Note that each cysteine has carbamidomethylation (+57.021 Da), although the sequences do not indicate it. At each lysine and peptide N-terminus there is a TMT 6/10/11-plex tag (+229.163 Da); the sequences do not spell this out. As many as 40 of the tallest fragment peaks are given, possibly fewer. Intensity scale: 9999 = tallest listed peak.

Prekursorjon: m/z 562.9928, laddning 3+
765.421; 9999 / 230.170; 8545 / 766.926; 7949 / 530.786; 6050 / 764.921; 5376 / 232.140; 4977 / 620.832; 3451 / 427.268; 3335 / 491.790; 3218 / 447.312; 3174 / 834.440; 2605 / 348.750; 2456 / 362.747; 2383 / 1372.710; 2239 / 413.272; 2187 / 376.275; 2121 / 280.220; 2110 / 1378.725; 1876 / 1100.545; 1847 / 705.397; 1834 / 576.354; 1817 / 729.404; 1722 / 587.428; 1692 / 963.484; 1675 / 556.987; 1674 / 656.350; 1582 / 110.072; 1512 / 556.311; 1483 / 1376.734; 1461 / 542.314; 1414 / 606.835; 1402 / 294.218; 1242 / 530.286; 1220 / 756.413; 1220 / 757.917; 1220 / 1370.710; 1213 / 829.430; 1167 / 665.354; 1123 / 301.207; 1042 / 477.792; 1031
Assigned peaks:
y1 +K 376.275
y2 +A 447.312
y3 +E 576.354
y4 +E 705.397
y5 +E 834.440
y6 +E 963.484
y7 +H 1100.545
b1 +K 587.428
b1²⁺ 294.218
b2²⁺ +H 362.747
b3²⁺ +E 427.268
b4²⁺ +E 491.790
b5²⁺ +E 556.311
b6²⁺ +E 620.832
b7²⁺ +A 656.350
prec-H2O³⁺ 556.987
immonium H 110.072
whole tag 230.170
Interpretation: KHEEEEAK [0.99]
Chemical formula: C65[13C]12H126N15[15N]3O23 | Precursor mass error: +0.5 ppm | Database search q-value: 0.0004 | Measured neutral mass: 1685.957 Da

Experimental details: Taxonomy: Rattus norvegicus. Digestion: trypsin. Fragmentation: HCD; instrument: Q Exactive.